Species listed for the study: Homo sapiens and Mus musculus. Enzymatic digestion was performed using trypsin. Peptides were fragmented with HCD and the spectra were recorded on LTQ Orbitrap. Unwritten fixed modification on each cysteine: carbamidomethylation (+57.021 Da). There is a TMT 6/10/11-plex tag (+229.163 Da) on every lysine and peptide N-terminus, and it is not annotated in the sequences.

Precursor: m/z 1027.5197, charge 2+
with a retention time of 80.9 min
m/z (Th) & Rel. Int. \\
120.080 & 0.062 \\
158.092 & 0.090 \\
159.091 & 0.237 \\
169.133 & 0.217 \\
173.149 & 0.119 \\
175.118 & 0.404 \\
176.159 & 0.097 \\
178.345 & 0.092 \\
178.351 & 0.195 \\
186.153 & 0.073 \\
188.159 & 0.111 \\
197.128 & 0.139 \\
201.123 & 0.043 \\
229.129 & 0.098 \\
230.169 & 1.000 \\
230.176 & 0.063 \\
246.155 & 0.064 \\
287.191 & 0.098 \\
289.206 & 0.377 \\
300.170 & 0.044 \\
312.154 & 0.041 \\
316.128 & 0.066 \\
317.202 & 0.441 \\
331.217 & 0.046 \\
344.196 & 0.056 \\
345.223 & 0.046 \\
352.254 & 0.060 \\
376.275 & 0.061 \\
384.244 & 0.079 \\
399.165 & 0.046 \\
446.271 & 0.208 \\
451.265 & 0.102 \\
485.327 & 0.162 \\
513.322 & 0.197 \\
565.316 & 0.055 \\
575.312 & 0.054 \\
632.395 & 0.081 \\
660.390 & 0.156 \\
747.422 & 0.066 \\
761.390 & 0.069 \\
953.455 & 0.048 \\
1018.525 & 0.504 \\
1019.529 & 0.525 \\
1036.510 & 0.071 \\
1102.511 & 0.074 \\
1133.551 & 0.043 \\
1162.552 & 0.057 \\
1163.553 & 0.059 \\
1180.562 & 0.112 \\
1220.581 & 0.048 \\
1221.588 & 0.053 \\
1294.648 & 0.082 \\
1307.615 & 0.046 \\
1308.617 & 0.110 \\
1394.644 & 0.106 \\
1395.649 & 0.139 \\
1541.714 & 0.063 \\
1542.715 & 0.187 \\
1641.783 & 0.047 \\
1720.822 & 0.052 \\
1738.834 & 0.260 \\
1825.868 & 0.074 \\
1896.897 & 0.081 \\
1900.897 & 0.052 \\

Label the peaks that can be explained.
175.118 y1, 246.155 y2, 345.223 y3, 446.271 y4, 575.312 y5, 761.390 y6, 1018.525 y9, 1133.551 y10, 1220.581 y11, 1307.615 y12, 1394.644 y13, 1541.714 y14, 317.202 b1, 513.322 b3, 660.390 b4, 747.422 b5, 1036.510 b8, 1180.562 b10, 158.092 y1-NH3, 229.129 y2-NH3, 1720.822 y16-NH3, 1162.552 b10-H2O, 289.206 a1, 485.327 a3, 632.395 a4, 169.133 internal PV-CO, 197.128 internal PV, 201.123 internal SL, 300.170 internal LW, 316.128 internal WE, 344.196 internal PVF, 120.080 imm(F), 159.091 imm(W), 230.169 tag ion, 1019.529 y9 iso1, 1163.553 b10-H2O iso1, 1221.588 y11 iso1, 1395.649 y13 iso1

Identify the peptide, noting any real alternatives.
SPVFSSSDGSLWETVAR
Conf.: 99%
Alternatives: n/a

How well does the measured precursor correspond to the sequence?
Error -3.4 ppm vs. calculated m/z 1027.5232.

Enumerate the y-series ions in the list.
y1, y2, y3, y4, y5, y6, y9, y10, y11, y12, y13 and y14.

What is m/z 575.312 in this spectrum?
The ion y5 accounts for m/z 575.312: the last 5 residues (ETVAR), charge 1+.